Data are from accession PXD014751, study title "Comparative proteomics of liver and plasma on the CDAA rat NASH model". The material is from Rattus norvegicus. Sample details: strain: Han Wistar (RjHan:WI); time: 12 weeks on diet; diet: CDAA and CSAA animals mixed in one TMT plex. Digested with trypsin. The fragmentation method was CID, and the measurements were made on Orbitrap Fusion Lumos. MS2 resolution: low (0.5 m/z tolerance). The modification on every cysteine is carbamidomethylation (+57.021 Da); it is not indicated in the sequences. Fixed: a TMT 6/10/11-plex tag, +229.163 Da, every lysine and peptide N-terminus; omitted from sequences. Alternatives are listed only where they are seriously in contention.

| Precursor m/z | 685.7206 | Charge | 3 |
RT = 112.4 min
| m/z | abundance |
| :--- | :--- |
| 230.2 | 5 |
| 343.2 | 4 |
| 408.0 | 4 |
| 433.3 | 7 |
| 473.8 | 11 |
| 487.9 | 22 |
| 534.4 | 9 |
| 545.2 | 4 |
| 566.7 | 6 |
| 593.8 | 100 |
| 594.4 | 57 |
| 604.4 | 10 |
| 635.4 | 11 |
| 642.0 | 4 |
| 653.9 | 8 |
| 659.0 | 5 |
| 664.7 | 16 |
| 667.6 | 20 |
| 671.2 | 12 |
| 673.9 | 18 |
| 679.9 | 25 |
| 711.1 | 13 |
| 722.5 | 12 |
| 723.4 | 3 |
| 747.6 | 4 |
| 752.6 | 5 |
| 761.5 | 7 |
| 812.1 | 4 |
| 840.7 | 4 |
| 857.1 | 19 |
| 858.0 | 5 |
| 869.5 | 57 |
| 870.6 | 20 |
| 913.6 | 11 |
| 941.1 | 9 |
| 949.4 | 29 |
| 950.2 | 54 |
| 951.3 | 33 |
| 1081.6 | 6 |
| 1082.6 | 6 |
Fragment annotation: b6^2 593.8; y6 869.5; parent-H2O^3 679.9; b4^2 487.9; b7^2 667.6; y6 iso1 870.6; y11^2 857.1; b8^2 711.1; y5 722.5; y4 635.4; y3 534.4; b9^2 761.5; y2 433.3; y8 1081.6; b9-H2O^2 752.6; b3^2 408.0; b10^2 812.1; b11^2 840.7; b1 343.2; y5 iso1 723.4
Assignment: INKCPDFSTTGK
P(correct): 99%
Alternative assignments: nothing close
Modified residues: only the fixed ones
Calculated mass: 2054.1439 Da
Precursor mass error: -1.9 ppm
Share of listed intensity explained: 54%
Bonds covered: 9 of 11
Source protein: Flavin-containing monooxygenase 3 (Fmo3, Q9EQ76)
Location: 113-124
Protein's organism: Rattus norvegicus
Neutral mass: 2054.140 Da
Order not shown by the fragments: N2-K3, P5-D6